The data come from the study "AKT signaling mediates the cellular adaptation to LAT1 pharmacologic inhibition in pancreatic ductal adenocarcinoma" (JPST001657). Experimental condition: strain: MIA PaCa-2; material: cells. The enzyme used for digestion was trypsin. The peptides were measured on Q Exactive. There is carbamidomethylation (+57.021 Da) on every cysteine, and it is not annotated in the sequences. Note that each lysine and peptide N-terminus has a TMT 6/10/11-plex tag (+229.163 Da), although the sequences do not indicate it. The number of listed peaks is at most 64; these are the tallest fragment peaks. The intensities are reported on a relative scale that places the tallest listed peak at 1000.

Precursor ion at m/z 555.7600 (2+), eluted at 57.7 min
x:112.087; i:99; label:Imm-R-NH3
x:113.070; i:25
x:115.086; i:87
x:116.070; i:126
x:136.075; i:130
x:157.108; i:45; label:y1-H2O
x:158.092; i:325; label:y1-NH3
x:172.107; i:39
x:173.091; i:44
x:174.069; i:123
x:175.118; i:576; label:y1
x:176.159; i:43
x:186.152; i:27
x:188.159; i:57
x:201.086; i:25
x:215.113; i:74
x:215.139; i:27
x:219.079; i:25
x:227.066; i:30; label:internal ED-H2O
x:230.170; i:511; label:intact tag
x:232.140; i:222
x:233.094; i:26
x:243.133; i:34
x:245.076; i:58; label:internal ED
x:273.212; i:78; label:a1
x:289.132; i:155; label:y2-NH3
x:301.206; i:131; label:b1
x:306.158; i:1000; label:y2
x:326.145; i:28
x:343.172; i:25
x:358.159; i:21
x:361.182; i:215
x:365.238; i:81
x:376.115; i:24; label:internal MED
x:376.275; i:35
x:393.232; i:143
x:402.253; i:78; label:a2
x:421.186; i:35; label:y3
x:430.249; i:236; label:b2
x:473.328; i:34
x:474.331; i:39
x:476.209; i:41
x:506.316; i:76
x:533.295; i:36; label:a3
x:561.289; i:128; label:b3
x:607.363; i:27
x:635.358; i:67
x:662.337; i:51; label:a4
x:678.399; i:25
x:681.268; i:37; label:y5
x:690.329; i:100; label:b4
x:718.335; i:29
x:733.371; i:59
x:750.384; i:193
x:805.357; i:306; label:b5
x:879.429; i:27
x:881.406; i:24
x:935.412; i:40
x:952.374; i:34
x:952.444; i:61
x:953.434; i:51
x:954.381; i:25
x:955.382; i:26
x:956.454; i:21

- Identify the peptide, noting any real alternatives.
  AEMEDMR
Probability: 99%
Probably mixed in: YLEDEGR/2 at m/z 555.79, with y2 at 232.140; y3 at 361.182; y4 at 476.209; b2 at 506.316; b3 at 635.358; y6 at 718.335; b4 at 750.384; b5 at 879.429